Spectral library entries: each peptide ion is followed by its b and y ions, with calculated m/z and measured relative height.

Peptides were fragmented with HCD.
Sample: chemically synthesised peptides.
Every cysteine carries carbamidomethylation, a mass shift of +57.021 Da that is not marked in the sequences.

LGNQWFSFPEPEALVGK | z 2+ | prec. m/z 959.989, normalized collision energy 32
147.113: 4 y1
171.113: 4 b2
204.134: 22 y2
285.156: 14 b3
303.203: 19 y3
413.214: 21 b4
416.287: 13 y4
487.324: 17 y5
599.294: 14 b5
616.366: 2 y6
713.419: 64 y7
746.362: 9 b6
833.394: 4 b7
842.462: 4 y8
939.515: 100 y9
980.462: 5 b8
1086.583: 30 y10
1173.615: 45 y11
1206.558: 3 b10
1320.683: 43 y12
1506.763: 18 y13

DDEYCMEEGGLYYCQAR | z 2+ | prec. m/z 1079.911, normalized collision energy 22
175.119: 11 y1
246.156: 14 y2
360.104: 26 b3
374.215: 16 y3
523.167: 15 b4
534.245: 47 y4
683.198: 19 b5
697.309: 61 y5
814.238: 14 b6
818.831: 18 y13^2
860.372: 59 y6
900.363: 25 y14^2
943.281: 25 b7
973.456: 20 y7
1030.477: 32 y8
1072.323: 29 b8
1087.499: 100 y9
1129.345: 4 b9
1216.542: 58 y10
1299.450: 25 b11
1345.584: 46 y11
1462.514: 10 b12
1476.625: 37 y12
1625.577: 6 b13
1636.655: 36 y13

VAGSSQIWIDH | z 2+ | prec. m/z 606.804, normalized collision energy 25
156.077: 10 y1
171.113: 49 b2
228.134: 12 b3
271.104: 15 y2
315.166: 9 b4
384.188: 22 y3
402.198: 2 b5
406.208: 1 y6^2
449.725: 4 y7^2
493.241: 2 y8^2
521.751: 9 y9^2
530.257: 5 b6
557.270: 24 y10^2
570.267: 50 y4
643.341: 9 b7
683.351: 26 y5
811.410: 14 y6
829.420: 5 b8
898.442: 30 y7
942.504: 2 b9
985.474: 14 y8
1042.495: 100 y9
1057.531: 2 b10
1113.532: 29 y10

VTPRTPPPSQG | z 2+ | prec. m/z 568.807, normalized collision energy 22
201.123: 27 b2
204.098: 10 y2
375.219: 8 b7^2
423.745: 3 b8^2
467.261: 2 b9^2
468.749: 100 y9^2
485.235: 6 y5
519.272: 5 y10^2
531.291: 17 b10^2
555.325: 10 b5
582.288: 8 y6
749.430: 3 b7
933.515: 15 b9
936.490: 49 y9

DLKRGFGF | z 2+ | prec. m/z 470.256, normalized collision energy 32
166.086: 50 y1
223.108: 27 y2
229.118: 8 b2
356.200: 25 y6^2
359.206: 2 b6^2
387.716: 5 b7^2
412.742: 93 y7^2
513.314: 4 b4
570.336: 5 b5
583.299: 33 y5
711.394: 100 y6
717.404: 13 b6
774.426: 18 b7
824.478: 5 y7

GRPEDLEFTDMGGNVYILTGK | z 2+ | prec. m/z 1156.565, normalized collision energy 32
147.113: 17 y1
204.134: 52 y2
214.130: 18 b2
305.182: 95 y3
418.266: 78 y4
440.225: 10 b4
531.350: 33 y5
555.252: 49 b5
580.765: 10 b10^2
646.285: 6 b11^2
668.336: 11 b6
674.796: 8 b12^2
694.413: 26 y6
703.306: 13 b13^2
760.328: 59 b14^2
793.482: 4 y7
797.379: 31 b7
809.862: 100 b15^2
891.394: 23 b16^2
907.525: 2 y8
944.447: 19 b8
947.936: 8 b17^2
964.546: 1 y9
1001.477: 1 y18^2
1004.478: 3 b18^2
1021.568: 7 y10
1045.495: 13 b9
1055.001: 2 b19^2
1152.608: 14 y11
1160.522: 63 b10
1267.635: 3 y12
1291.562: 19 b11
1348.584: 8 b12
1368.683: 3 y13
1405.605: 14 b13
1515.751: 3 y14
1519.648: 25 b14
1618.717: 23 b15
1757.878: 4 y16
1781.780: 23 b16
1894.864: 17 b17